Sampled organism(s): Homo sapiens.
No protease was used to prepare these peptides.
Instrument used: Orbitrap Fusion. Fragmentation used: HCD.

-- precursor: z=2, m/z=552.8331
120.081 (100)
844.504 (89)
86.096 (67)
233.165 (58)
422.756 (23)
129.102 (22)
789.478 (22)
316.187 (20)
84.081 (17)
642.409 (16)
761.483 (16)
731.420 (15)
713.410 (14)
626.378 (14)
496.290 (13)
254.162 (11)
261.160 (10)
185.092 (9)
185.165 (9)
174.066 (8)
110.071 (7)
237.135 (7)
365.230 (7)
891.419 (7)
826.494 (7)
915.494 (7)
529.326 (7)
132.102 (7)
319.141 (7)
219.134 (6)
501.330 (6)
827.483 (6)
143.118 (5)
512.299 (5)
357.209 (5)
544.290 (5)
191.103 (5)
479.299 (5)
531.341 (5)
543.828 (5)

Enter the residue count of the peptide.
9 residues in total.

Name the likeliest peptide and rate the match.
#1 FLPRKFPSL (98%)

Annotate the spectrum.
imm. F: 120.08
y(7): 844.50
imm. L/I: 86.10
a(2): 233.17
y(7)^2+: 422.76
b(6): 789.48
y(3): 316.19
imm. K-NH3: 84.08
b(5): 642.41
a(6): 761.48
internal-PRKFPS: 713.41
internal-PRKFP: 626.38
internal-PR: 254.16
b(2): 261.16
internal-PS: 185.09
y(7)-H2O: 826.49
internal-PRKF: 529.33
y(1): 132.10
y(2): 219.13
y(7)-NH3: 827.48
y(8)^2+: 479.30
precursor-H2O^2+: 543.83

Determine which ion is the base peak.
For m/z 120.081, the assignment is imm. F: the immonium ion of phenylalanine.

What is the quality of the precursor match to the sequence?
The computed m/z is 552.8319; the error is therefore +2.3 ppm.